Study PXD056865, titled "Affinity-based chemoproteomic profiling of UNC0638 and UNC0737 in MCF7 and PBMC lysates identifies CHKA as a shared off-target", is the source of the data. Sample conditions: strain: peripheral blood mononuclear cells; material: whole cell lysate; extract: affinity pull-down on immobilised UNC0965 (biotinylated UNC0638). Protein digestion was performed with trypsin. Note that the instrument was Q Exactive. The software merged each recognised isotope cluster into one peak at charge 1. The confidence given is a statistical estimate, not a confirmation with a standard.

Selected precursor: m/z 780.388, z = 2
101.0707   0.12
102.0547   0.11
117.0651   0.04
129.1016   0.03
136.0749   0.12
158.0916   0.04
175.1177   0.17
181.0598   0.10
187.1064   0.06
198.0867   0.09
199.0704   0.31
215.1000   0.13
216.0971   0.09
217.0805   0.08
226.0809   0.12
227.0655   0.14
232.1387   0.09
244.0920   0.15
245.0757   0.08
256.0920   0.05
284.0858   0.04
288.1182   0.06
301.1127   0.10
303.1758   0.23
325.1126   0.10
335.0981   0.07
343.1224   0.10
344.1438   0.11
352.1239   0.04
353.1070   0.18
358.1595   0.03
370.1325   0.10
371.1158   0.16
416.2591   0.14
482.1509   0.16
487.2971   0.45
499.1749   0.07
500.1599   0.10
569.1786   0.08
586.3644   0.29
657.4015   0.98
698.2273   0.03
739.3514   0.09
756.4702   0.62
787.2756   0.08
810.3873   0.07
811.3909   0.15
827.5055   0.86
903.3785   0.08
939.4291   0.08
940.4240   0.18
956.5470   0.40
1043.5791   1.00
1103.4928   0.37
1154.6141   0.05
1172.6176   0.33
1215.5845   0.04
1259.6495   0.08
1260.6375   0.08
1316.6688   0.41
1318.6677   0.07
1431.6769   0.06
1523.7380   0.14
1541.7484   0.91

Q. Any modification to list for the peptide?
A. No, there is none to report.

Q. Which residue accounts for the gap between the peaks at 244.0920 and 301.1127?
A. Taking the difference yields 57.0207, in agreement with glycine (G), residue mass 57.0215.

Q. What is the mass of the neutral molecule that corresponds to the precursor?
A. It comes to 1558.761 Da, via (m/z − 1.00728) × 2.

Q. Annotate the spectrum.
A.
y1 +R: 175.12
y2 +G: 232.14
y3 +A: 303.18
y4 +L: 416.26
y5 +A: 487.30
y6 +V: 586.36
y7 +A: 657.40
y8 +V: 756.47
y9 +A: 827.51
y10 +E: 956.55
y11 +S: 1043.58
y12 +E: 1172.62
y13 +S: 1259.65
y14 +G: 1316.67
b2 +QD: 244.09
b3 +G: 301.11
y1-NH3: 158.09
y12-H2O: 1154.61
b2-H2O: 226.08
b2-NH3: 227.07
b3-NH3: 284.09
b4-H2O: 370.13
b4-NH3: 371.12
b5-H2O: 499.17
b5-NH3: 500.16
b8-NH3: 787.28
a1: 101.07
a2: 216.10
internal SE-H2O: 199.07
internal SE: 217.08
internal SEA: 288.12
immonium E: 102.05

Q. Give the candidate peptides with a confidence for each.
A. QDGSESEAVAVALAGR 0.99